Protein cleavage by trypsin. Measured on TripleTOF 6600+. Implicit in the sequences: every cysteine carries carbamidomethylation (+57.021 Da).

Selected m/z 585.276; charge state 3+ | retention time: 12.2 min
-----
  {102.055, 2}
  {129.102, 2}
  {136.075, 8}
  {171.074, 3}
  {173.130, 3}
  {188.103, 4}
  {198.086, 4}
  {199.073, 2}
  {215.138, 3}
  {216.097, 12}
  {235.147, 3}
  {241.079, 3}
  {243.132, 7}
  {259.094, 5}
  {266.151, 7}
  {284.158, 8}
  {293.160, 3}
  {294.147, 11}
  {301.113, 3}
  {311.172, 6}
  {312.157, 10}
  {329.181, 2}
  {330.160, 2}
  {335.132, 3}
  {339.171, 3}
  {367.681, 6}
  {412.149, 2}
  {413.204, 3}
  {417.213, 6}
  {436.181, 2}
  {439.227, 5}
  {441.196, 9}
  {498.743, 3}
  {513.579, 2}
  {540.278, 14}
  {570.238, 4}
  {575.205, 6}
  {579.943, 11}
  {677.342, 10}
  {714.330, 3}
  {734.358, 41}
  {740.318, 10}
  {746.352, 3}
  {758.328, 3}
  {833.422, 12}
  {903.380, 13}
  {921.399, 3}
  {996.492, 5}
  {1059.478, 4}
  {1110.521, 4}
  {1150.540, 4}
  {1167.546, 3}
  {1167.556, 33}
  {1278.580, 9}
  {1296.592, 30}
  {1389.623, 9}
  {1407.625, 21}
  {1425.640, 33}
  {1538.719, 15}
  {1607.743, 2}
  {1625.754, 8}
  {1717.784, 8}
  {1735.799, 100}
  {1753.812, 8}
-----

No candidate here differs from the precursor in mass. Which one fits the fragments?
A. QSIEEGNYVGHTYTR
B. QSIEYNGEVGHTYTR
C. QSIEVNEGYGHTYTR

Choose A, QSIEEGNYVGHTYTR. In terms of matched b and y ions, the counts are 20 for A, 15 for B and 12 for C.

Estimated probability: 0.99
Ions assigned: 439.227 [y3], 540.278 [y4], 677.342 [y5], 339.171 [y5++], 734.358 [y6], 367.681 [y6++], 833.422 [y7], 417.213 [y7++], 996.492 [y8], 498.743 [y8++], 1110.521 [y9], 1167.556 [y10], 1296.592 [y11], 1425.640 [y12], 1538.719 [y13], 513.579 [y13+++], 1625.754 [y14], 216.097 [b2], 329.181 [b3], 758.328 [b7], 921.399 [b8], 1150.540 [y10-NH3], 1278.580 [y11-H2O], 1407.625 [y12-H2O], 1607.743 [y14-H2O], 198.086 [b2-H2O], 199.073 [b2-NH3], 311.172 [b3-H2O], 312.157 [b3-NH3], 441.196 [b4-NH3], 570.238 [b5-NH3], 740.318 [b7-H2O], 903.380 [b8-H2O], 1059.478 [b10-H2O], 188.103 [a2], 1753.812 [prec], 215.138 [IE-CO internal], 241.079 [EE-H2O internal], 243.132 [IE internal], 259.094 [EE internal], 301.113 [EGN internal], 335.132 [GNY internal], 102.055 [E immonium], 136.075 [Y immonium]